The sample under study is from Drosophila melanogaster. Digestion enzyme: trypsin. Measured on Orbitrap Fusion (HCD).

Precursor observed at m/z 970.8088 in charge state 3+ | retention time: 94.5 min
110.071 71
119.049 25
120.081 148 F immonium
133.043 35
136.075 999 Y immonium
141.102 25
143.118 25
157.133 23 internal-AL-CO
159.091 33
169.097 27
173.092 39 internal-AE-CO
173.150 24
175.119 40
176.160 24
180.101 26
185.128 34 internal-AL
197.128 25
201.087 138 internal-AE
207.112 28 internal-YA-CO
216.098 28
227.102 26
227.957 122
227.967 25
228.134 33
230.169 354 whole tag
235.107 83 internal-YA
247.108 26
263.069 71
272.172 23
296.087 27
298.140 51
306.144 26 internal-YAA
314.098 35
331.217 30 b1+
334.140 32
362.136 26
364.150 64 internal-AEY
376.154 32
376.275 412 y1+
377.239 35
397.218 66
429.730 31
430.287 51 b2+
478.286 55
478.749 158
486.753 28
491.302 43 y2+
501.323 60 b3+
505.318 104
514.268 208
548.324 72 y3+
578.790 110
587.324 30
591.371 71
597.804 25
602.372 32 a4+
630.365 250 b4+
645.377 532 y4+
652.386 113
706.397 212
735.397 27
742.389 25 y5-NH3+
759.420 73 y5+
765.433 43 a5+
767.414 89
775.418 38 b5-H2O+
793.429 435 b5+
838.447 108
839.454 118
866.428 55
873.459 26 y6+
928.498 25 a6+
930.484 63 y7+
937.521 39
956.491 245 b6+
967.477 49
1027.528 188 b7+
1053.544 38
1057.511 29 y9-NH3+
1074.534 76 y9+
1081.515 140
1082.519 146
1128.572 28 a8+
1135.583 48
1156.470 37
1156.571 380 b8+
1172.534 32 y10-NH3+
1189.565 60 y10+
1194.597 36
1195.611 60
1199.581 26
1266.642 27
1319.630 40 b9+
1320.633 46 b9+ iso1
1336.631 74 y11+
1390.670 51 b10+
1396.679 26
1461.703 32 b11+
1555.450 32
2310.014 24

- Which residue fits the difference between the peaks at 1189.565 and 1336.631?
  The interval measures 147.066 and matches phenylalanine (F), residue mass 147.068.

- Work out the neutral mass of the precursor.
  The value is 2909.405 Da, the product of (m/z − 1.00728) and 3.

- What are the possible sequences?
  (tmt)-TVAEYYAEYAALFDGSGNNPGDK(tmt)
Conf.: 99%
Other candidates: none close

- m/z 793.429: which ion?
  m/z 793.429 = b5+; the first 5 residues (TVAEY), charge 1+.

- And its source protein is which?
  V-type proton ATPase subunit d 1 (VhaAC39-1, Q9W4P5), residues 265 to 287 (other genes whose proteins hold it: 1).